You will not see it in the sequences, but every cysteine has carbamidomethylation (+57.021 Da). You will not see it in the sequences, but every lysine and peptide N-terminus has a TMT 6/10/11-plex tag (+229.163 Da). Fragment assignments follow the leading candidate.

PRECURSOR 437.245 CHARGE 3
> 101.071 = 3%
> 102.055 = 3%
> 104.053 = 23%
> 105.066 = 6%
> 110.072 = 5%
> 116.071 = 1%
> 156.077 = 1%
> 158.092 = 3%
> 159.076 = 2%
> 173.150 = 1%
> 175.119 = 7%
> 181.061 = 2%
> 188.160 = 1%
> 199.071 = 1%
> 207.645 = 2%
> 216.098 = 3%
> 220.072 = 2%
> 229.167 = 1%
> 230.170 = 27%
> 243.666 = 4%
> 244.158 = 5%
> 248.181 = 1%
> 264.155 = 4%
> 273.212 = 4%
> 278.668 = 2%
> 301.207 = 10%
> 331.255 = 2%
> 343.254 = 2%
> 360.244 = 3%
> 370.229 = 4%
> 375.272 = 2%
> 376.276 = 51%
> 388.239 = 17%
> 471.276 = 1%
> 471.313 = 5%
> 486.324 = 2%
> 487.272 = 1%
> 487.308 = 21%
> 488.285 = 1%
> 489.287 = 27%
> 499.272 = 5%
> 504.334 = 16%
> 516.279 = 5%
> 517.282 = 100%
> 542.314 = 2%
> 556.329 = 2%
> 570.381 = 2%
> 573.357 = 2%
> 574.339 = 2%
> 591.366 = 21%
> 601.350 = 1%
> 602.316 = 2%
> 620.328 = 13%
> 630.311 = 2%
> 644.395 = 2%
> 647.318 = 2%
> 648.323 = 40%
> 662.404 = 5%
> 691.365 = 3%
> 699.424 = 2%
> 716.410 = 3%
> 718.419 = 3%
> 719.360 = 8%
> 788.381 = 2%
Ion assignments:
b3 517.282
y1 376.276
b4 648.323
a3 489.287
tag ion 230.170
Imm-M 104.053
y3 591.366
y2-NH3 487.308
b2 388.239
y2 504.334
a4 620.328
b1 301.207
b5 719.360
y2-NH3^2 244.158
y4 662.404
b3-H2O 499.272
a1 273.212
b2-H2O 370.229
Imm-E 102.055
a2 360.244
a5 691.365
Imm-Q 101.071
internal SQ 216.098
y3-NH3 574.339
y3-H2O 573.357
y4-H2O 644.395
y2-H2O 486.324
internal AS 159.076
b4-H2O 630.311
b6-H2O 788.381
Sequence: ASEMASQK 0.99
PTMs: only the fixed ones
Explained intensity: 83%
Measured neutral mass: 1308.713 Da
Order not fixed by the main ion series: none

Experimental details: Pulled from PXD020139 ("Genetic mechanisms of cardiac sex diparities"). Species sampled: Mus musculus. Recorded for this sample: material: heart; mixed conditions: sexes and strains or genotypes in one TMT set; fraction: 3. Protein digestion was performed with trypsin. Fragment spectra were generated by HCD and measured on Q Exactive HF.